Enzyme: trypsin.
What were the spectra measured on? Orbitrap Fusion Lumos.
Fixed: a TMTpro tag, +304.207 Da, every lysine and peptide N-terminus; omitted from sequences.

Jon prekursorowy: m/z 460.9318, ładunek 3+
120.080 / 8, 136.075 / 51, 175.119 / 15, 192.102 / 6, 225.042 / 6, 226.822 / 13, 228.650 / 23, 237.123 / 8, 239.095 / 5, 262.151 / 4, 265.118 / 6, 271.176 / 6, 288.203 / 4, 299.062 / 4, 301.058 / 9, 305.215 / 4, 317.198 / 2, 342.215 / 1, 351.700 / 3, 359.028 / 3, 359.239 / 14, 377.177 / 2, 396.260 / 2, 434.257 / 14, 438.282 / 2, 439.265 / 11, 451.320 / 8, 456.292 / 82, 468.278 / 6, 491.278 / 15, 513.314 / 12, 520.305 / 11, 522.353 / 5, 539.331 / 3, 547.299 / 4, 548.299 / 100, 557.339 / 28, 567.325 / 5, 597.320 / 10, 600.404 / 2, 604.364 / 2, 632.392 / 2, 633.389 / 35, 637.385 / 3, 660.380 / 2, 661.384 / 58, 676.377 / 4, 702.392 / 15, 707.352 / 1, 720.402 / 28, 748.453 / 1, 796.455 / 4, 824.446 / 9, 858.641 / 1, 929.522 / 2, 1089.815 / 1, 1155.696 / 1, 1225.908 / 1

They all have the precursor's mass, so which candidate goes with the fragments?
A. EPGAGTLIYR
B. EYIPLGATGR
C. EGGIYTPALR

C (EGGIYTPALR). Counting the matched b and y ions gives 2 for A, 3 for B and 12 for C.

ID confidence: 0.99
Peaks accounted for:
136.08,imm(Y)
175.12,y1
228.65,y4++
237.12,YT-CO internal
265.12,YT internal
271.18,y2-NH3
288.20,y2
305.22,whole tag
342.22,y3-NH3
351.70,y6-H2O++
359.24,y3
434.26,b1
438.28,y4-H2O
439.27,y4-NH3
456.29,y4
491.28,b2
520.31,a3
539.33,y5-H2O
548.30,b3
557.34,y5
633.39,a4
661.38,b4
702.39,y6-H2O
720.40,y6
796.46,a5
824.45,b5
929.52,y9-H2O